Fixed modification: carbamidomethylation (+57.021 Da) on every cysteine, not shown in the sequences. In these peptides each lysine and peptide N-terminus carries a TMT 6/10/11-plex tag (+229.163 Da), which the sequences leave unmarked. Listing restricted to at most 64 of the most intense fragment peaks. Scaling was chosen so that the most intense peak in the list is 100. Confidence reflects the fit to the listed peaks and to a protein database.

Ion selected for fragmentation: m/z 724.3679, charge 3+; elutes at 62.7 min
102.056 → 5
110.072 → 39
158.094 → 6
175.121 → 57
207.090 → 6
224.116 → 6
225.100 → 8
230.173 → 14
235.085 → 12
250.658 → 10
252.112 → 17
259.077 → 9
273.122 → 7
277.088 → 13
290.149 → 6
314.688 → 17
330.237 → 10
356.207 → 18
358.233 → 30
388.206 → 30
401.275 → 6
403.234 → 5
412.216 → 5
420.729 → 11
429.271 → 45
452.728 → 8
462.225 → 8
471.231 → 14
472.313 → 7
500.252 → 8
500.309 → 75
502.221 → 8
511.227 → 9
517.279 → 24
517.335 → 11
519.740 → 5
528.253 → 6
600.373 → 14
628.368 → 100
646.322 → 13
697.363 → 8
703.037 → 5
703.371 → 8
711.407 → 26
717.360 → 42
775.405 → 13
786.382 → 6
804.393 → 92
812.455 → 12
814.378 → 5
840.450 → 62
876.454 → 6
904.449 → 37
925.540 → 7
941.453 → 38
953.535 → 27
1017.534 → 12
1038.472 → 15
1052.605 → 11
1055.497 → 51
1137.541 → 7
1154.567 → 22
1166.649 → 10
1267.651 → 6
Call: QAAQM(+15.99)ELVNHSAENLDR
P(correct): 99%
Modifications: oxidation on M5 | Chemical formula: C86[13C]4H148N27[15N]O32S | Theoretical neutral mass: 2170.0640 Da | Error: +8.2 ppm | Intensity explained: 86% | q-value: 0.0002 | Source protein: Methyl-accepting chemotaxis sensory transducer (Dhaf_0686, B8FVW4) | Position in protein: 395-411 | Neutral mass: 2170.082 Da
Peak annotations:
* 102.056 = imm. E
* 110.072 = imm. H
* 158.094 = y1-NH3
* 175.121 = y1
* 207.090 = internal HS-H2O
* 224.116 = internal NH-CO
* 225.100 = internal HS
* 230.173 = cleaved tag
* 252.112 = internal NH
* 259.077 = internal M(+15.99)E-H2O
* 273.122 = y2-NH3
* 277.088 = internal M(+15.99)E
* 290.149 = y2
* 330.237 = a1
* 358.233 = b1
* 401.275 = a2
* 403.234 = y3
* 429.271 = b2
* 462.225 = y8-H2O(2+)
* 471.231 = y8(2+)
* 472.313 = a3
* 500.252 = y4-NH3
* 500.309 = b3
* 517.279 = y4
* 519.740 = y9-NH3(2+)
* 528.253 = y9(2+)
* 600.373 = a4
* 628.368 = b4
* 646.322 = y5
* 703.037 = parent-CH4SO(3+)
* 703.371 = parent-CH4SO(3+) iso1
* 711.407 = b5-CH4SO
* 717.360 = y6
* 775.405 = b5
* 786.382 = y7-H2O
* 804.393 = y7
* 840.450 = b6-CH4SO
* 876.454 = a6
* 904.449 = b6
* 941.453 = y8
* 953.535 = b7-CH4SO
* 1017.534 = b7
* 1038.472 = y9-NH3
* 1052.605 = b8-CH4SO
* 1055.497 = y9
* 1137.541 = y10-NH3
* 1154.567 = y10
* 1166.649 = b9-CH4SO
* 1267.651 = y11

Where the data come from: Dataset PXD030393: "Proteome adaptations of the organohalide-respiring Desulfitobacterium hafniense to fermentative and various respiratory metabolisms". The sample was sourced from Desulfitobacterium hafniense DCB-2. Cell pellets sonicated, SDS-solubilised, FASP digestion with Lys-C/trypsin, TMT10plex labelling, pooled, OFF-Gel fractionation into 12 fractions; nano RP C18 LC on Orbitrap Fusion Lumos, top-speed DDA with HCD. Sample conditions: strain: DCB-2; material: cells; extract: OFF-Gel peptide fraction; fraction: 02. Digestion was done with trypsin. Spectra from Orbitrap Fusion Lumos, fragmentation method HCD.